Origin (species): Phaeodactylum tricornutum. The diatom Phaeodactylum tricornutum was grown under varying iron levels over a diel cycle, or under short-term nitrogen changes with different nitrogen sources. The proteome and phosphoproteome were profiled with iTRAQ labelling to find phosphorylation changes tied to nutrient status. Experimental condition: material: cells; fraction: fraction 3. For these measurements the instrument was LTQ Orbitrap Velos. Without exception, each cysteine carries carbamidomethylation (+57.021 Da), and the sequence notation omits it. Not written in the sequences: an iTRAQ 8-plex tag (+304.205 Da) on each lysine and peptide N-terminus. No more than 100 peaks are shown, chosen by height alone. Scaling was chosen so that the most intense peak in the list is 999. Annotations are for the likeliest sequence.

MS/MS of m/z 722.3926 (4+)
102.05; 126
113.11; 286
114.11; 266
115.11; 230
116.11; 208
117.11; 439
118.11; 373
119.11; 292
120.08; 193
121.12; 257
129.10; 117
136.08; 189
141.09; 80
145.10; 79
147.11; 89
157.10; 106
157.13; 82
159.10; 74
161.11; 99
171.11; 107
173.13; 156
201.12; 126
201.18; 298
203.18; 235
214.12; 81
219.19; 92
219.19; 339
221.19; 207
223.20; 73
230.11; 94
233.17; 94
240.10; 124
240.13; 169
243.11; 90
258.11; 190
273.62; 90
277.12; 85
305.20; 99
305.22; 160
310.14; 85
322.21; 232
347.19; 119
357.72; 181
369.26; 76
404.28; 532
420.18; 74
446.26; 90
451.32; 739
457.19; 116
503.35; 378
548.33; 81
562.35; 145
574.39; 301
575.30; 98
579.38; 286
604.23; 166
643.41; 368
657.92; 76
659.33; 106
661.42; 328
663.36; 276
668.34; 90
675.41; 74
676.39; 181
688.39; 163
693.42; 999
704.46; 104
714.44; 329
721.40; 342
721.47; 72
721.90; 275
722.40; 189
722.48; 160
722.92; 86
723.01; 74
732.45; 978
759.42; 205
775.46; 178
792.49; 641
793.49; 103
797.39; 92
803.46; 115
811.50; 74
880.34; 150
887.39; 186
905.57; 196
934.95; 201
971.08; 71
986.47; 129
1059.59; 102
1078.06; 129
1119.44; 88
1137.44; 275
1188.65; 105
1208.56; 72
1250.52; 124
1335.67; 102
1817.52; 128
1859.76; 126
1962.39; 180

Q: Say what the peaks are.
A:
immonium E	102.05
reporter	113.11
reporter	114.11
reporter	115.11
reporter	116.11
reporter	117.11
reporter	118.11
reporter	119.11
reporter	121.12
VA internal	171.11
VN internal	214.12
ASA internal	230.11
EQ-H2O internal	240.10
NQ internal	243.11
EQ internal	258.11
FE internal	277.12
tag ion	305.22
b1	404.28
y1	451.32
PTEE internal	457.19
b2	503.35
y2-NH3	562.35
b3	574.39
y2	579.38
PTEEM(ox) internal	604.23
b4-H2O	643.41
b4	661.42
y3-H2O	675.41
y3-NH3	676.39
y3	693.42
a5	704.46
b5-H2O	714.44
precursor^4	722.40
b5	732.45
y4-NH3	775.46
y4	792.49
y4 isotope	793.49
b6-H2O	811.50
y5	905.57
b8	1059.59
y15^2	1078.06
b10	1335.67

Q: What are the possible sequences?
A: VVASAPTEEM(ox)FEQELIVNQK
Estimated confidence: 0.98
Competing matches: none close